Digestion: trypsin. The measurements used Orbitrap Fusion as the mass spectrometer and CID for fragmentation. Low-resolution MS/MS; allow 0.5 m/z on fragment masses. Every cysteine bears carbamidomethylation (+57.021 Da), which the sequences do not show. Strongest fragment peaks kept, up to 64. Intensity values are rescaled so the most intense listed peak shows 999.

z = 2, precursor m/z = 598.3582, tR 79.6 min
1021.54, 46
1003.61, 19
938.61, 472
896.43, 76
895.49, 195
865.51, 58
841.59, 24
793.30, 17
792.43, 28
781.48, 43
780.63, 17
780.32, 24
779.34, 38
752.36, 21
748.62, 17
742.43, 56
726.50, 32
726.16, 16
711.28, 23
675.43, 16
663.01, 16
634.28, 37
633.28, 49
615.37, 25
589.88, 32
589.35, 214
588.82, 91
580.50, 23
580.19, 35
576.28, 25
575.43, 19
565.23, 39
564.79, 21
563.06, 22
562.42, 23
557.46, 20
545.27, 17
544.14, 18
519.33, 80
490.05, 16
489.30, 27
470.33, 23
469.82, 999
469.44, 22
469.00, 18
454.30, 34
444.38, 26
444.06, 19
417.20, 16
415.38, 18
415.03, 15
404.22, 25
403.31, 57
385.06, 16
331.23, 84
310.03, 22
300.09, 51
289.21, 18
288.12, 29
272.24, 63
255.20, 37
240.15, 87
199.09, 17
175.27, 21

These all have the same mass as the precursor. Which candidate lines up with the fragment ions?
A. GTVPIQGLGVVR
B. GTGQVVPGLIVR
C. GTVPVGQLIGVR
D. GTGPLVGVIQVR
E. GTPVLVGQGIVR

C, sequence GTVPVGQLIGVR.

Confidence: secure
Peak assignments: 175.27 = y1, 240.15 = b3-18, 331.23 = y3, 444.38 = y4, 454.30 = b5, 469.82 = y9(2+), 519.33 = y10(2+), 589.35 = precursor-18(2+), 742.43 = y7, 752.36 = b8, 841.59 = y8, 865.51 = b9, 938.61 = y9, 1003.61 = b11-18, 1021.54 = b11